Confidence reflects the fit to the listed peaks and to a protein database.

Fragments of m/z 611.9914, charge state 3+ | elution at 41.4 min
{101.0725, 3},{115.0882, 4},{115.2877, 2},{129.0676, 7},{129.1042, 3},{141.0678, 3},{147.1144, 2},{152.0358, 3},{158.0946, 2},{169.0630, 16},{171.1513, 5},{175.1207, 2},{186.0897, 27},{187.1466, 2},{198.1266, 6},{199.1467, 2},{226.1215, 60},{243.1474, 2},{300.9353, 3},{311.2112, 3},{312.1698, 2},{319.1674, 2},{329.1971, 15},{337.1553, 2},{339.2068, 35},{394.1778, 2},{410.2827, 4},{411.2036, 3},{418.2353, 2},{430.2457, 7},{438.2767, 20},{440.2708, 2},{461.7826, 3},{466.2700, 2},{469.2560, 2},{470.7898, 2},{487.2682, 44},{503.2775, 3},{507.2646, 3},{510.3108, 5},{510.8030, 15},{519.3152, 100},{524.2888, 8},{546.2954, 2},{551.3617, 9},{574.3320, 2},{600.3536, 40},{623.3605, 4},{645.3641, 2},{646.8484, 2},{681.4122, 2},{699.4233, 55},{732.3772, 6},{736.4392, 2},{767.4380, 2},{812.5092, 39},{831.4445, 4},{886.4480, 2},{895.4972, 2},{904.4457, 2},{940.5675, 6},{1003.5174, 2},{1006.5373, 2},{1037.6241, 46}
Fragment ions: y1 147.1144, y3 319.1674, y4 418.2353, y5 546.2954, y6 732.3772, y7 831.4445, b7 645.3641, b10 904.4457, b11 1003.5174, y1-H2O 129.1042, b3-H2O 311.2112, imm. Q 101.0725
Interpretation: KISGTTGGDSVVWQVGDK
Match confidence: 90%
Elemental formula: C79H128N22O28; Theoretical neutral mass: 1832.9268 Da; Share of listed intensity explained: 5%; Bonds covered: 8 of 17; Neutral mass: 1832.952 Da; Stretches of unproven order: K1-G7, G8-S10, G16-D17
Likely co-fragmented peptide: GQPQIVIGTPGR (2+, m/z 611.86): y1 175.1207, b2 186.0897, y3 329.1971, b4 411.2036, y4 430.2457, y5 487.2682, b5 524.2888, y6 600.3536, b6 623.3605, y7 699.4233, b7 736.4392, y8 812.5092, y9 940.5675, y10 1037.6241

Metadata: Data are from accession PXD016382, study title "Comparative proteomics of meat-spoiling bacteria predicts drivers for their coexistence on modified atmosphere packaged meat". The sample: material: bacterial cells; medium: meat simulation medium; time: exponential growth phase. Enzyme used for proteolysis: trypsin. Note that the data were acquired on Q Exactive HF-X with HCD fragmentation.